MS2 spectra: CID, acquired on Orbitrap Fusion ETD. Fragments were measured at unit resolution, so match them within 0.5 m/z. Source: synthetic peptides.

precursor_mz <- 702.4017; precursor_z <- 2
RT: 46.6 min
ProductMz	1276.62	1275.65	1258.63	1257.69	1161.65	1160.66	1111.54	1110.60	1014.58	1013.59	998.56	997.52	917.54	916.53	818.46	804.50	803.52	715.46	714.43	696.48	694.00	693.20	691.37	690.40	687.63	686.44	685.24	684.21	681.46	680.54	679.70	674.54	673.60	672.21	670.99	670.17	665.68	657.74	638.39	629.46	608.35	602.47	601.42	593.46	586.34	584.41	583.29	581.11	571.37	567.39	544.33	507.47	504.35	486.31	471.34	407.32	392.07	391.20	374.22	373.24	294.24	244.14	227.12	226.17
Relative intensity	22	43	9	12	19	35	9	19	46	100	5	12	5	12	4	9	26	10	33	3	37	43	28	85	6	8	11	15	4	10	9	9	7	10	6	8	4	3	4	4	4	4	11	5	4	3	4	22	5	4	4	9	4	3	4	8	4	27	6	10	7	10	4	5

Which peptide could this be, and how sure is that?
KDFPILPGEIFK
Chance of being right: 99%

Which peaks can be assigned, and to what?
y2 294.24, y3 407.32, y5 593.46, y6 690.40, y7 803.52, y8 916.53, y9 1013.59, y9^2 507.47, y10 1160.66, y10^2 581.11, y11 1275.65, y11^2 638.39, b2 244.14, b3 391.20, b5 601.42, b6 714.43, b9 997.52, b10 1110.60, b11 1257.69, b2-H2O 226.17, b3-H2O 373.24, b4-NH3 471.34, b5-H2O 583.29, b6-H2O 696.48, precursor-H2O^2 693.20, b3 isotope 392.07, b5 isotope 602.47, y6 isotope 691.37, b6 isotope 715.46, y7 isotope 804.50, y8 isotope 917.54, b9 isotope 998.56, y9 isotope 1014.58, b10 isotope 1111.54, y10 isotope 1161.65, y11 isotope 1276.62